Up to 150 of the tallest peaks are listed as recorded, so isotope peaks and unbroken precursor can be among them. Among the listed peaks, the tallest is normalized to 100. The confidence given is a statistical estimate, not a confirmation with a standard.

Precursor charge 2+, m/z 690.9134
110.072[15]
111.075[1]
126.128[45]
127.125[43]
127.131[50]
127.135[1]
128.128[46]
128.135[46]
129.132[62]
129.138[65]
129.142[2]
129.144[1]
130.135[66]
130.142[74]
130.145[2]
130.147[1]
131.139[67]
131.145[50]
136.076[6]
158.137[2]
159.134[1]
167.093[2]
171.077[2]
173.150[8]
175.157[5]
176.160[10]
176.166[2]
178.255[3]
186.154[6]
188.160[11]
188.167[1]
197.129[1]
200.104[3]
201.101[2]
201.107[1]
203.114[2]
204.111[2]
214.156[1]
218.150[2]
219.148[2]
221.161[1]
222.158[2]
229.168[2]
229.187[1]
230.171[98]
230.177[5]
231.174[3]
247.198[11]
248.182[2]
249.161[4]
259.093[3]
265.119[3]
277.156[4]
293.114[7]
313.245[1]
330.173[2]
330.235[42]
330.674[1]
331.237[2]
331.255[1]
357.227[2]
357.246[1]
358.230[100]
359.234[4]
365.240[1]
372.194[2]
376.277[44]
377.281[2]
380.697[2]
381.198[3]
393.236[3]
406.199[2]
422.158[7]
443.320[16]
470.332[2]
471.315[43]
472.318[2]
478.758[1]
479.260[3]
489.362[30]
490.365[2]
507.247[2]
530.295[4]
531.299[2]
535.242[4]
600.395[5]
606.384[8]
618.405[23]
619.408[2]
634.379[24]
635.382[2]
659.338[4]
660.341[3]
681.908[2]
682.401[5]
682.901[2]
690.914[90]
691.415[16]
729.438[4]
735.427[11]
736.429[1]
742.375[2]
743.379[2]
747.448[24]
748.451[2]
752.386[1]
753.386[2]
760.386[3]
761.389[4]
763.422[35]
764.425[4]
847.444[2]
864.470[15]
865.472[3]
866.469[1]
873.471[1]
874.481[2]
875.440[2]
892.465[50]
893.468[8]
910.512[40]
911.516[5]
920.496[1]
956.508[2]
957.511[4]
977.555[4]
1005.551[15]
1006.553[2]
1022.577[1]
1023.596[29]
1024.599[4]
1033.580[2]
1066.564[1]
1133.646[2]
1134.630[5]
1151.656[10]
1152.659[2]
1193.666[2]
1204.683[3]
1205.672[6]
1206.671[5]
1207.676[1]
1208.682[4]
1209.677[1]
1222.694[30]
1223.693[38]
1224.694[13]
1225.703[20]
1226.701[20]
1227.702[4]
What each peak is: y1 at 376.277; y2 at 489.362; y3 at 618.405; y4 at 747.448; y5 at 910.512; y6 at 1023.596; b1 at 358.230; b2 at 471.315; b3 at 634.379; b4 at 763.422; b5 at 892.465; b6 at 1005.551; y3-18 at 600.395; y4-18 at 729.438; b5-17 at 875.440; a1 at 330.235; a2 at 443.320; a3 at 606.384; a4 at 735.427; a5 at 864.470; a6 at 977.555; precursor-18(2+) at 681.908; precursor-17(2+) at 682.401; precursor(2+) at 690.914; int. IY-28 at 249.161; int. EE at 259.093; int. YE-28 at 265.119; int. IY at 277.156; int. YE at 293.114; int. IYE at 406.199; int. YEE at 422.158; int. IYEE at 535.242; imm(Y) at 136.076; intact tag at 230.171; reporter at 126.128; reporter at 127.125; reporter at 127.131; reporter at 127.135; reporter at 128.128; reporter at 128.135; reporter at 129.132; reporter at 129.138; reporter at 129.142; reporter at 129.144; reporter at 130.135; reporter at 130.142; reporter at 130.145; reporter at 130.147; reporter at 131.139; reporter at 131.145; intact tag iso1 at 231.174; a1 iso1 at 331.237; b1 iso1 at 359.234; y1 iso1 at 377.281; b2 iso1 at 472.318; y2 iso1 at 490.365; y3 iso1 at 619.408; b3 iso1 at 635.382; precursor-17(2+) iso1 at 682.901; precursor(2+) iso1 at 691.415; a4 iso1 at 736.429; y4 iso1 at 748.451; b4 iso1 at 764.425; a5 iso1 at 865.472; a5 iso2 at 866.469; b5 iso1 at 893.468; y5 iso1 at 911.516; b6 iso1 at 1006.553; y6 iso1 at 1024.599
Leading candidate: [+229.1629]-QIYEEIK[+229.1629]
Estimated confidence: 99%
Chemical formula: C58[13C]8H107N11[15N]2O18
Monoisotopic mass: 1379.8066 Da
Precursor mass error: +4.1 ppm
Cleavages seen: 6 of 6
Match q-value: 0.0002
Order not shown by the fragments: none

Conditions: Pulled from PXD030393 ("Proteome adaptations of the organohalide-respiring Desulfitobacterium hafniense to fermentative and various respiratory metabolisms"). The sample comes from Desulfitobacterium hafniense DCB-2. Conditions of this sample: strain: DCB-2; material: cells; extract: OFF-Gel peptide fraction; fraction: 02. Cleavage enzyme: trypsin. The spectra come from Orbitrap Fusion Lumos, and fragmentation was by HCD.